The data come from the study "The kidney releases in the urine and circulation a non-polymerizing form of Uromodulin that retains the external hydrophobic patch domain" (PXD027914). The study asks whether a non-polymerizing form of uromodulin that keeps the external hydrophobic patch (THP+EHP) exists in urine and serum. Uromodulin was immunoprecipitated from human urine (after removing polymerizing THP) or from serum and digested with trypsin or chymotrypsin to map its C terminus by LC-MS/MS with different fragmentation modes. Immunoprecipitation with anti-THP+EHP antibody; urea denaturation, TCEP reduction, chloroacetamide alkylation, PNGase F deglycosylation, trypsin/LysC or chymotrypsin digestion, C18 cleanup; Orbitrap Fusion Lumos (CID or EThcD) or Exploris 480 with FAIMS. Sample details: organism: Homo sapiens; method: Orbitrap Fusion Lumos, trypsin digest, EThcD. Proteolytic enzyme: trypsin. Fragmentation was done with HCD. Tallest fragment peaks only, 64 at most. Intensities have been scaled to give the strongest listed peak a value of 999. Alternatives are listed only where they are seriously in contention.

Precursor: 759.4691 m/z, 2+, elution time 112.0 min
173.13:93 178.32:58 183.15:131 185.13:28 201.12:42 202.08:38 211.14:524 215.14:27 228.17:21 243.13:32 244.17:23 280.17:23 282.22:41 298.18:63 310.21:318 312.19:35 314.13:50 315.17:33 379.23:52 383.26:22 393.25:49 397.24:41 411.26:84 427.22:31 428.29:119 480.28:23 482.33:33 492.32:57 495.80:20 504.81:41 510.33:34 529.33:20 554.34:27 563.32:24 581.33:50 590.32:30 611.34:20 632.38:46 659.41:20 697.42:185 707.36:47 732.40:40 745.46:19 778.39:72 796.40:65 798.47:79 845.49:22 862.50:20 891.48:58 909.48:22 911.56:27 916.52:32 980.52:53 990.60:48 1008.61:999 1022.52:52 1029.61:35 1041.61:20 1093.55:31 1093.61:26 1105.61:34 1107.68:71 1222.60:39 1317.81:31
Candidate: SIPLVPLTPATPIAK
How sure: confident, 99%
Modified residues: none
Calculated monoisotopic mass: 1516.9229 Da
Mass error: +0.5 ppm
Intensity explained: 73%
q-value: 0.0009
Neutral mass: 1516.924 Da
Cleavage: one end was not made by the enzyme
Residues the ladder does not order: S1-I2, P9-A10, P12-K15
Assigned peaks: 173.13 [a(2)]; 183.15 [int. IP-CO]; 185.13 [int. IA]; 201.12 [b(2)]; 211.14 [int. IP]; 215.14 [int. LT]; 280.17 [b(3)-H2O]; 298.18 [b(3)]; 310.21 [int. PLV]; 312.19 [int. PLT]; 383.26 [a(4)]; 393.25 [b(4)-H2O]; 411.26 [b(4)]; 428.29 [y(4)]; 480.28 [int. PLTPA]; 482.33 [a(5)]; 492.32 [b(5)-H2O]; 495.80 [y(10)-H2O^2+]; 504.81 [y(10)^2+]; 510.33 [b(5)]; 529.33 [y(5)]; 554.34 [y(11)^2+]; 581.33 [int. PLTPAT]; 659.41 [y(13)^2+]; 697.42 [y(7)]; 798.47 [y(8)]; 911.56 [y(9)]; 990.60 [y(10)-H2O]; 1008.61 [y(10)]; 1107.68 [y(11)]; 1317.81 [y(13)]